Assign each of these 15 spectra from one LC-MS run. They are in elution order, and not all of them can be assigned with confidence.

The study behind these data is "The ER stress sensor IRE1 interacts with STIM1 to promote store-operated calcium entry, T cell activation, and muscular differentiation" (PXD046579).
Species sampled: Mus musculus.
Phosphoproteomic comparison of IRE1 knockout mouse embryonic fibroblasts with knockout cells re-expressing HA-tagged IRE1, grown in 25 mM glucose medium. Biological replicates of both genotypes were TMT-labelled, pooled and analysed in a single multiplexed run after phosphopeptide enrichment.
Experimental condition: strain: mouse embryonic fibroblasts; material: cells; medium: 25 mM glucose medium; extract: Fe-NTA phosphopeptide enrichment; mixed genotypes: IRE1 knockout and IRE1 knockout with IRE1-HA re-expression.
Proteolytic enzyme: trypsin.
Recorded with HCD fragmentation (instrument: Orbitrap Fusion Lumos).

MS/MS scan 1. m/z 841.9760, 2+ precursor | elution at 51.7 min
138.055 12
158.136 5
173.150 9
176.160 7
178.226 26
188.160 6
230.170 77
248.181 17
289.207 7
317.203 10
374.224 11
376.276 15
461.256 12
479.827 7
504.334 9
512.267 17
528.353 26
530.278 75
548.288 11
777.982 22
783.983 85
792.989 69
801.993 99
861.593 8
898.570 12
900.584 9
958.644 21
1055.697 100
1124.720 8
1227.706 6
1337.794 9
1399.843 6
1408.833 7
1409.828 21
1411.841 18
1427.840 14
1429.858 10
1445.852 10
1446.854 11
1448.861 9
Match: [TMT6plex]-SGSS[Phospho]PPK[TMT6plex]QK[TMT6plex], 99%
PTMs: a TMT 6/10/11-plex tag on the N-terminus, phosphorylation on S4, a TMT 6/10/11-plex tag on K7 and a TMT 6/10/11-plex tag on K9 | Formula: C62[13C]12H127N15[15N]3O23P | Order not shown by the fragments: none
Fragment matches: 230.170 [whole tag]; 289.207 [a1]; 317.203 [b1]; 374.224 [b2]; 376.276 [y1]; 461.256 [b3]; 479.827 [y4++]; 504.334 [y2]; 528.353 [y5++]; 530.278 [b4-H3PO4]; 792.989 [precursor-H3PO4++]; 861.593 [y3]; 958.644 [y4]; 1055.697 [y5]; 1124.720 [y6-H3PO4]

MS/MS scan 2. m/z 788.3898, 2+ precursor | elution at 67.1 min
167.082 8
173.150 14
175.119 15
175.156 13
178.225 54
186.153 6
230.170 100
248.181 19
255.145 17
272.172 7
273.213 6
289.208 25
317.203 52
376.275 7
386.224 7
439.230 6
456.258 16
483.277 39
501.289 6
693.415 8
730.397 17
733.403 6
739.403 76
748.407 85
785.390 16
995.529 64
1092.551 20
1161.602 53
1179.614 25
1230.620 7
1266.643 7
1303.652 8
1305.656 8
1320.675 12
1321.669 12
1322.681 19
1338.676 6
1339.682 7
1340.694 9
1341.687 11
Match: [TMT6plex]-SPS[Phospho]PISNQPSPR, 98%
PTMs: a TMT 6/10/11-plex tag on the N-terminus and phosphorylation on S3 | Formula: C61[13C]4H108N18[15N]O24P | Order not shown by the fragments: P2-S3, P4-I5, S6-Q8, P9-S10
Fragment matches: 175.119 [y1]; 230.170 [whole tag]; 255.145 [y2-NH3]; 272.172 [y2]; 289.208 [a1]; 317.203 [b1]; 439.230 [y4-NH3]; 456.258 [y4]; 483.277 [b3-H3PO4]; 693.415 [b5-H3PO4]; 739.403 [precursor-H3PO4++]; 785.390 [y7]; 995.529 [y9]; 1161.602 [y11-H3PO4]

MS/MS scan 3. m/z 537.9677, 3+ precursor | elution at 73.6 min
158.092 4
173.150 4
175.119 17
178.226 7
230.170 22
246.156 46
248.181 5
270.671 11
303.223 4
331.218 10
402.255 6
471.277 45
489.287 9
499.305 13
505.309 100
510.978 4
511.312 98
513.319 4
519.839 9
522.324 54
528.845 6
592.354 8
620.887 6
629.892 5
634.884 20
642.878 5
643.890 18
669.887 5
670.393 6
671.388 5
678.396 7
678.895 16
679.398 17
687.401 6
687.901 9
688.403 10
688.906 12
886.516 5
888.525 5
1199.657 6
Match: [TMT6plex]-TAS[Phospho]PLK[TMT6plex]TEAR, 80%; or [TMT6plex]-TASPLK[TMT6plex]T[Phospho]EAR, 20%
These differ only in where the modification sits.
Fragment matches under the best match: 158.092 [y1-NH3]; 175.119 [y1]; 230.170 [whole tag]; 246.156 [y2]; 303.223 [a1]; 331.218 [b1]; 402.255 [b2]; 471.277 [b3-H3PO4]; 505.309 [precursor-H3PO4+++]; 513.319 [y7-H2O++]; 519.839 [b6-H3PO4++]; 522.324 [y7++]; 592.354 [y9-H3PO4++]; 634.884 [b8-H3PO4++]

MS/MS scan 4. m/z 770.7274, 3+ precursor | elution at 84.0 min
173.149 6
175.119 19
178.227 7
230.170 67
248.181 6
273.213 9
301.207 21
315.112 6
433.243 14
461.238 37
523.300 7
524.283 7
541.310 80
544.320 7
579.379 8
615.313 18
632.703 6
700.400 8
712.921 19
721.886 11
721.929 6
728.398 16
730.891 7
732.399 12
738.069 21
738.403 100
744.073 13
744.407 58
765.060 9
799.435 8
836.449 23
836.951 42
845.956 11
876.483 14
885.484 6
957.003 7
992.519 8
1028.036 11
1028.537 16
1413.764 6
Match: [TMT6plex]-AC[Carbamidomethyl]PGLAGSASGSK[TMT6plex]S[Phospho]PPATR, 80%
Fragment matches: 175.119 [y1]; 230.170 [whole tag]; 273.213 [a1]; 301.207 [b1]; 315.112 [internal-C[Carbamidomethyl]PG]; 433.243 [a2]; 461.238 [b2]; 523.300 [y5-H2O]; 524.283 [y5-NH3]; 541.310 [y5]; 615.313 [b4]; 700.400 [a5]; 728.398 [b5]; 738.069 [precursor-H3PO4+++]; 799.435 [b6]; 836.449 [b14-H3PO4++]; 836.951 [b14-H3PO4++ 13C]; 876.483 [y17-H3PO4++]; 1413.764 [y13-H3PO4]

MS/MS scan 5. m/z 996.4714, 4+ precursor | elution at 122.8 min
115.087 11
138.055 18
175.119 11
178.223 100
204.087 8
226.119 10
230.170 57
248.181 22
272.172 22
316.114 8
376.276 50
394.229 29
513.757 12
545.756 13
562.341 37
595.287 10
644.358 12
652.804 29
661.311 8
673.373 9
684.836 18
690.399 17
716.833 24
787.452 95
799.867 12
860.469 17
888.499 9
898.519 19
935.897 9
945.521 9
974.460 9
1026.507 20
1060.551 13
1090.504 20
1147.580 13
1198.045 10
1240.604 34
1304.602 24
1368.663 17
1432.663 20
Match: [TMT6plex]-REESPM[Oxidation]DVDQPS[Phospho]PSAQDTQSIVISDGTPQGEK[TMT6plex], 80%
Fragment matches: 226.119 [internal-QP]; 230.170 [whole tag]; 376.276 [y1]; 394.229 [y5++]; 545.756 [b7++]; 562.341 [y3]; 595.287 [b8++]; 644.358 [b3]; 652.804 [b9++]; 673.373 [y4-NH3]; 690.399 [y4]; 716.833 [b10++]; 787.452 [y5]; 799.867 [b12-H3PO4++]; 888.499 [y6]; 945.521 [y7]; 1026.507 [b7-CH4SO]; 1060.551 [y8]; 1090.504 [b7]; 1147.580 [y9]; 1240.604 [b9-CH4SO]; 1304.602 [b9]; 1368.663 [b10-CH4SO]; 1432.663 [b10]

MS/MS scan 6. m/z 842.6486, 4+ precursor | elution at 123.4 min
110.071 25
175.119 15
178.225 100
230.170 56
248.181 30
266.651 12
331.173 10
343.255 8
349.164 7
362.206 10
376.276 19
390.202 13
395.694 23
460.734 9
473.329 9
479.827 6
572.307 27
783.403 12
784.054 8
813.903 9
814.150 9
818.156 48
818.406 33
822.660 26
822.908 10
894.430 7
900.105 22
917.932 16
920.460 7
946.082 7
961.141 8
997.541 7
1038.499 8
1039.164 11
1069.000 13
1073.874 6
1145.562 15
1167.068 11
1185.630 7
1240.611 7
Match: [TMT6plex]-C[Carbamidomethyl]LS[Phospho]PGGHPVYRPAYLLENEDEERNSR, 90%
PTMs: a TMT 6/10/11-plex tag on the N-terminus, carbamidomethylation on C1 and phosphorylation on S3 | Formula: C138[13C]4H221N41[15N]O49PS | Order not shown by the fragments: L2-S3, P4-H7, P8-R11, P12-D20, R23-S25
Fragment matches: 110.071 [imm(H)]; 175.119 [y1]; 230.170 [whole tag]; 266.651 [y4++]; 331.173 [y5++]; 349.164 [internal-PGGH]; 362.206 [a1]; 390.202 [b1]; 395.694 [y6++]; 460.734 [b7-H3PO4++]; 572.307 [b3-H3PO4]; 783.403 [b6-H3PO4]; 784.054 [y19+++]; 818.156 [precursor-H3PO4++++]; 818.406 [precursor-H3PO4++++ 13C]; 900.105 [y23+++]; 917.932 [y15++]; 920.460 [b7-H3PO4]; 1069.000 [y17-NH3++]; 1167.068 [y19-NH3++]; 1240.611 [b20-H3PO4++]

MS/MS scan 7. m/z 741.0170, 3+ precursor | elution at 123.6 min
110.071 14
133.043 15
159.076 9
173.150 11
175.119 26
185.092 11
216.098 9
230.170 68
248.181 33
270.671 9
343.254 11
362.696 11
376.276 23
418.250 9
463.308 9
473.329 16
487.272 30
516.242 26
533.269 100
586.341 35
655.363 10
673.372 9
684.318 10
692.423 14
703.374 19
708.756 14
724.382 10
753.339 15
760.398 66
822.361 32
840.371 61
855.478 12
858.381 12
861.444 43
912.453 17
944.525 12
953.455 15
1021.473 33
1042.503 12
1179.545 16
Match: [TMT6plex]-TSS[Phospho]VSSLASAC[Carbamidomethyl]TGGIPSSSR, 90%; or [TMT6plex]-TS[Phospho]SVSSLASAC[Carbamidomethyl]TGGIPSSSR, 5%
These differ only in where the modification sits.
PTMs: a TMT 6/10/11-plex tag on the N-terminus, phosphorylation on S3 and carbamidomethylation on C11 | Formula: C83[13C]4H151N25[15N]O37PS | Order not shown by the fragments: T1-S2, S3-V4, L7-A8, S9-A10, G14-I15, P16-S19
Fragment matches under the best match: 133.043 [imm(C(cam))]; 159.076 [internal-AS]; 175.119 [y1]; 185.092 [internal-PS]; 216.098 [internal-TGG]; 230.170 [whole tag]; 418.250 [b2]; 487.272 [b3-H3PO4]; 516.242 [y5-NH3]; 533.269 [y5]; 586.341 [b4-H3PO4]; 673.372 [b5-H3PO4]; 684.318 [b4]; 703.374 [y7]; 753.339 [b5-H2O]; 760.398 [y8]; 840.371 [b6-H2O]; 858.381 [b6]; 861.444 [y9]; 944.525 [b8-H3PO4]; 953.455 [b7-H2O]; 1021.473 [y10]; 1042.503 [b8]; 1179.545 [y12]

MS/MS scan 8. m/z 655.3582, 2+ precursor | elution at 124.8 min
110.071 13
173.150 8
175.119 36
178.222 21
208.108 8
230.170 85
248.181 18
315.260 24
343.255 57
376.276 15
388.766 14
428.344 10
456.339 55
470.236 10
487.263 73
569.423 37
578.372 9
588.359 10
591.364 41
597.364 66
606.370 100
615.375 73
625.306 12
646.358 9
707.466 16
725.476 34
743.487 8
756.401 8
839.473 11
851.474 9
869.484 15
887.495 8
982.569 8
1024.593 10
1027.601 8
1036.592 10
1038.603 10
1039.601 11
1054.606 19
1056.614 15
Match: [TMT6plex]-LIISS[Phospho]PSQR, 95%; or [TMT6plex]-LIIS[Phospho]SPSQR, 5%
These differ only in where the modification sits.
PTMs: a TMT 6/10/11-plex tag on the N-terminus and phosphorylation on S5 | Formula: C51[13C]4H98N14[15N]O19P | Order not shown by the fragments: S4-S5, P6-Q8
Fragment matches under the best match: 175.119 [y1]; 230.170 [whole tag]; 315.260 [a1]; 343.255 [b1]; 428.344 [a2]; 456.339 [b2]; 470.236 [y4-NH3]; 487.263 [y4]; 569.423 [b3]; 606.370 [precursor-H3PO4++]; 646.358 [precursor-H2O++]; 725.476 [b5-H3PO4]; 756.401 [y7-H3PO4]; 869.484 [y8-H3PO4]

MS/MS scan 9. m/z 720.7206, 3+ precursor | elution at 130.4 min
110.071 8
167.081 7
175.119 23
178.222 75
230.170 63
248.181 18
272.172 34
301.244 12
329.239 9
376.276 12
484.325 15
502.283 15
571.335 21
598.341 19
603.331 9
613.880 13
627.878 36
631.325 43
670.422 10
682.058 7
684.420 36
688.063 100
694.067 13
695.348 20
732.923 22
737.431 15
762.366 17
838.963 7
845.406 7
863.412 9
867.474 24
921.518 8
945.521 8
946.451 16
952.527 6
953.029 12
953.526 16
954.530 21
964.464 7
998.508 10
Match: [TMT6plex]-VGPDGK[TMT6plex]ELIPQES[Phospho]PR, 99%
PTMs: a TMT 6/10/11-plex tag on the N-terminus, a TMT 6/10/11-plex tag on K6 and phosphorylation on S13 | Formula: C86[13C]8H157N22[15N]2O31P | Order not shown by the fragments: G2-D4, G5-E7, P10-S13
Fragment matches: 175.119 [y1]; 230.170 [whole tag]; 272.172 [y2]; 301.244 [a1]; 329.239 [b1]; 571.335 [b7++]; 598.341 [b4]; 627.878 [b8++]; 684.420 [b9++]; 688.063 [precursor-H3PO4+++]; 695.348 [y6-H3PO4]; 732.923 [y11-H3PO4++]; 838.963 [y13-H3PO4++]; 867.474 [y14-H3PO4++]; 921.518 [y8-H3PO4]

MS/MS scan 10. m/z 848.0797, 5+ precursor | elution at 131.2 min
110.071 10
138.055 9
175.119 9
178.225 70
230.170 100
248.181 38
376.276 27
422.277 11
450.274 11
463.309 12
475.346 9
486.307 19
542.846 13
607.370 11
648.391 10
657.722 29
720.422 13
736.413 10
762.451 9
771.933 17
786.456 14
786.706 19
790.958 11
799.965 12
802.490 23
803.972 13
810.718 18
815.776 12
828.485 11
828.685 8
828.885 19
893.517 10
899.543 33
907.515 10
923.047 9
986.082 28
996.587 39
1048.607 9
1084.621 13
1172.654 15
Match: [TMT6plex]-K[TMT6plex]QQQLEEEAAK[TMT6plex]PPEPEK[TMT6plex]PVS[Phospho]PPPIESK[TMT6plex], 99%
PTMs: a TMT 6/10/11-plex tag on the N-terminus, a TMT 6/10/11-plex tag on K1, a TMT 6/10/11-plex tag on K11, a TMT 6/10/11-plex tag on K17, phosphorylation on S20 and a TMT 6/10/11-plex tag on K27 | Formula: C173[13C]20H317N39[15N]5O58P | Order not shown by the fragments: K1-Q3, A10-K11, P12-S20, P23-E25
Fragment matches: 230.170 [whole tag]; 376.276 [y1]; 422.277 [b3++]; 450.274 [y6++]; 463.309 [y2]; 486.307 [b4++]; 542.846 [b5++]; 607.370 [b6++]; 657.722 [b11+++]; 736.413 [b8++]; 771.933 [b9++]; 802.490 [y5]; 828.485 [precursor-H3PO4^5]; 828.685 [precursor-H3PO4^5 13C]; 828.885 [precursor-H3PO4^5 13C2]; 899.543 [y6]; 907.515 [internal-PPEPEK[TMT6plex]]; 923.047 [y13-H3PO4++]; 986.082 [b11++]; 996.587 [y7]; 1084.621 [y16-H3PO4++]

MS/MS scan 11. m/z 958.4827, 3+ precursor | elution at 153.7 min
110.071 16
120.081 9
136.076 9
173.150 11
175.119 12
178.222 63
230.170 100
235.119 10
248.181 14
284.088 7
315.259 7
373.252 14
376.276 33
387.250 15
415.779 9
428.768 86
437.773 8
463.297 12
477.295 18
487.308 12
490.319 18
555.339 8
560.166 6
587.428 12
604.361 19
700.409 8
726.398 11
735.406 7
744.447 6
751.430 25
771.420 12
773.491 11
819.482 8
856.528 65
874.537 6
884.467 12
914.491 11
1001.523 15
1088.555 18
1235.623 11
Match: [TMT6plex]-K[TMT6plex]GET[Phospho]PPSGTSSAFSSYFNNK[TMT6plex], 55%; or [TMT6plex]-K[TMT6plex]GETPPS[Phospho]GTSSAFSSYFNNK[TMT6plex], 15%; or [TMT6plex]-K[TMT6plex]GETPPSGTSS[Phospho]AFSSYFNNK[TMT6plex], 10%; or [TMT6plex]-K[TMT6plex]GETPPSGTS[Phospho]SAFSSYFNNK[TMT6plex], 10%
These differ only in where the modification sits.
Fragment matches under the best match: 120.081 [imm(F)]; 136.076 [imm(Y)]; 230.170 [whole tag]; 376.276 [y1]; 387.250 [b3++]; 428.768 [b4-H3PO4++]; 477.295 [b5-H3PO4++]; 490.319 [y2]; 587.428 [b1]; 604.361 [y3]; 735.406 [b11-H3PO4++]; 751.430 [y4]; 773.491 [b3]; 856.528 [b4-H3PO4]; 914.491 [y5]; 1001.523 [y6]; 1088.555 [y7]

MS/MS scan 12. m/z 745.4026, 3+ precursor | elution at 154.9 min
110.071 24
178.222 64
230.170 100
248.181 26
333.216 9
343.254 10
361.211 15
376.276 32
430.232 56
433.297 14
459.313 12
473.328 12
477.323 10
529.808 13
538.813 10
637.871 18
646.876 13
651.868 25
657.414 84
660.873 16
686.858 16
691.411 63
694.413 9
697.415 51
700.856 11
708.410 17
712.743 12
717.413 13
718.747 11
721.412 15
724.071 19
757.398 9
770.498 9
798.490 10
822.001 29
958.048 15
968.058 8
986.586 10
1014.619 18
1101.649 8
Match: [TMT6plex]-MS[Phospho]PSK[TMT6plex]SPFLPTM[Oxidation]K[TMT6plex], 90%; or [TMT6plex]-MSPSK[TMT6plex]S[Phospho]PFLPTM[Oxidation]K[TMT6plex], 5%
These differ only in where the modification sits.
PTMs: a TMT 6/10/11-plex tag on the N-terminus, phosphorylation on S2, a TMT 6/10/11-plex tag on K5, oxidation on M12 and a TMT 6/10/11-plex tag on K13 | Formula: C89[13C]12H168N18[15N]3O28PS2 | Order not shown by the fragments: S2-F8, P10-M12
Fragment matches under the best match: 230.170 [whole tag]; 333.216 [a1]; 361.211 [b1]; 376.276 [y1]; 430.232 [b2-H3PO4]; 459.313 [y2-CH4SO]; 529.808 [b6-H3PO4++]; 651.868 [b8-H3PO4++]; 657.414 [y4-CH4SO]; 700.856 [b8++]; 708.410 [b9-H3PO4++]; 712.743 [precursor-H3PO4+++]; 721.412 [y4]; 724.071 [precursor-CH4SO+++]; 757.398 [b9++]; 770.498 [y5-CH4SO]; 1014.619 [y7-CH4SO]; 1101.649 [y8-CH4SO]

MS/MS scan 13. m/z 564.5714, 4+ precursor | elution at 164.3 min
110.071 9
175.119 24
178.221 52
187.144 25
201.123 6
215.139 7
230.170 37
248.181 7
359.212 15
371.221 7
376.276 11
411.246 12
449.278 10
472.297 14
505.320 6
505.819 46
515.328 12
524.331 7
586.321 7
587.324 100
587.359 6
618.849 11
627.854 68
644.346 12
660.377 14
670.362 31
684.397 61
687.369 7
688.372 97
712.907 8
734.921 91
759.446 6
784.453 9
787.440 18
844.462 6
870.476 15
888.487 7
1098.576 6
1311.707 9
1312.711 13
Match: [TMT6plex]-ELDTVTLEDIK[TMT6plex]EHVR, 99%
PTMs: a TMT 6/10/11-plex tag on the N-terminus and a TMT 6/10/11-plex tag on K11 | Formula: C93[13C]8H169N23[15N]2O32 | Order not shown by the fragments: E8-D9, K11-E12, H13-V14
Fragment matches: 110.071 [imm(H)]; 175.119 [y1]; 187.144 [internal-TL-CO]; 201.123 [internal-TV]; 215.139 [internal-TL]; 230.170 [whole tag]; 359.212 [b1]; 411.246 [y3]; 449.278 [y5++]; 472.297 [b2]; 505.819 [y6++]; 587.324 [b3]; 618.849 [y8-H2O++]; 627.854 [y8++]; 660.377 [a4]; 670.362 [b4-H2O]; 684.397 [y9++]; 688.372 [b4]; 734.921 [y10++]; 759.446 [a5]; 784.453 [y11++]; 787.440 [b5]; 870.476 [b6-H2O]; 888.487 [b6]

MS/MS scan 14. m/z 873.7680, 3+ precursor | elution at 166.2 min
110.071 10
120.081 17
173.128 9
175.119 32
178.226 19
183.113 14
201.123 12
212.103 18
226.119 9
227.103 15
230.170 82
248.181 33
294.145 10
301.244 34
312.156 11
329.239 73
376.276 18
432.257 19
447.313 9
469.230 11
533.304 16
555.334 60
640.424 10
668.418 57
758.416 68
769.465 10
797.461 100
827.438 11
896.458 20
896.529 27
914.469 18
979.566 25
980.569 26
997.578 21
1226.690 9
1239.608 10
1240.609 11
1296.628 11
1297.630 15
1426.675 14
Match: [TMT6plex]-VPEIEVTVEGPNNSS[Phospho]PQTSAVR, 95%
PTMs: a TMT 6/10/11-plex tag on the N-terminus and phosphorylation on S15 | Formula: C105[13C]4H181N29[15N]O42P | Order not shown by the fragments: P2-E3, V8-S15, P16-Q17, S19-V21
Fragment matches: 173.128 [internal-VT-CO]; 175.119 [y1]; 183.113 [internal-VT-H2O]; 201.123 [internal-VT]; 212.103 [internal-PN]; 226.119 [internal-PQ]; 227.103 [internal-PE]; 230.170 [whole tag]; 301.244 [a1]; 329.239 [b1]; 432.257 [y4]; 469.230 [internal-PEIE]; 533.304 [y5]; 555.334 [b3]; 640.424 [a4]; 668.418 [b4]; 758.416 [y7]; 769.465 [a5]; 797.461 [b5]; 827.438 [y8-H3PO4]; 896.529 [b6]; 914.469 [y9-H3PO4]; 979.566 [b7-H2O]; 980.569 [b7-H2O 13C]; 997.578 [b7]; 1239.608 [y12-H3PO4]; 1240.609 [y12-H3PO4 13C]; 1296.628 [y13-H3PO4]; 1297.630 [y13-H3PO4 13C]

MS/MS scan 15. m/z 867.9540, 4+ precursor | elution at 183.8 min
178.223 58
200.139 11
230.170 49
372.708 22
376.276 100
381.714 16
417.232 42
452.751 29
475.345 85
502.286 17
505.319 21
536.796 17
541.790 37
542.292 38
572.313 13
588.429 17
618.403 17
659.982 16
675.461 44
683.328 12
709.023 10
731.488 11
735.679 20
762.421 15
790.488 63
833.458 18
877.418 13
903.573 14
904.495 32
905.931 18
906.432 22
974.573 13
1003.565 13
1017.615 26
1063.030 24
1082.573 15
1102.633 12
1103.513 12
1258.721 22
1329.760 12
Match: [TMT6plex]-EARPC[Carbamidomethyl]RT[Phospho]PESFLGPSASSLVNLDSLVK[TMT6plex], 85%
PTMs: a TMT 6/10/11-plex tag on the N-terminus, carbamidomethylation on C5, phosphorylation on T7 and a TMT 6/10/11-plex tag on K27 | Formula: C142[13C]8H249N38[15N]2O49PS | Order not shown by the fragments: E1-L12, P14-V20
Fragment matches: 230.170 [whole tag]; 376.276 [y1]; 475.345 [y2]; 541.790 [b7-H3PO4++]; 542.292 [b7-H3PO4++ 13C]; 588.429 [y3]; 675.461 [y4]; 790.488 [y5]; 877.418 [b12++]; 903.573 [y6]; 905.931 [b13++]; 906.432 [b13++ 13C]; 1017.615 [y7]; 1082.573 [b7-H3PO4]